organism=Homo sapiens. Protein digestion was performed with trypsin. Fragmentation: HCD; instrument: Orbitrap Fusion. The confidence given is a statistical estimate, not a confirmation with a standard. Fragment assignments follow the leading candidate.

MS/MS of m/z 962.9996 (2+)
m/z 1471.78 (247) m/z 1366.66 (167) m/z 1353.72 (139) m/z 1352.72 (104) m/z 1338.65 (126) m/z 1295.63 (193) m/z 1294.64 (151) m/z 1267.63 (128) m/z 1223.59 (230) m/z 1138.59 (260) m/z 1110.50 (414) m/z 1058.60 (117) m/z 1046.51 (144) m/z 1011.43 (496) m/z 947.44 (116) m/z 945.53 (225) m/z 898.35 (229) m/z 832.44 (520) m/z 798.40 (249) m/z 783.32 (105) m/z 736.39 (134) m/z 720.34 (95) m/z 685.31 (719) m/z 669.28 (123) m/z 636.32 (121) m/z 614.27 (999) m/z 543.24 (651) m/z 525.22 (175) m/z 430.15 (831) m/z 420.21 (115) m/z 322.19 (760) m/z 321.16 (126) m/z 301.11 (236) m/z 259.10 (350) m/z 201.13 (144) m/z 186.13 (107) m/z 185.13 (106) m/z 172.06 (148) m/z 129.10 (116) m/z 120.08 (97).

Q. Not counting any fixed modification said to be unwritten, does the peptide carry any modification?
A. Yes, it is modified: oxidation on M7 and deamidation on N15.

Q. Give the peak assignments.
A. 322.19: y2; 832.44: y8; 945.53: y9; 1353.72: y12 isotope; 636.32: y6; 1058.60: y10; 185.13: b2; 1352.72: y12; 120.08: imm(F); 720.34: b6

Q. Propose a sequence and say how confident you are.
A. LAMQEFM[+15.9949]ILPVGAAN[+0.9840]FR (confidence 0.98)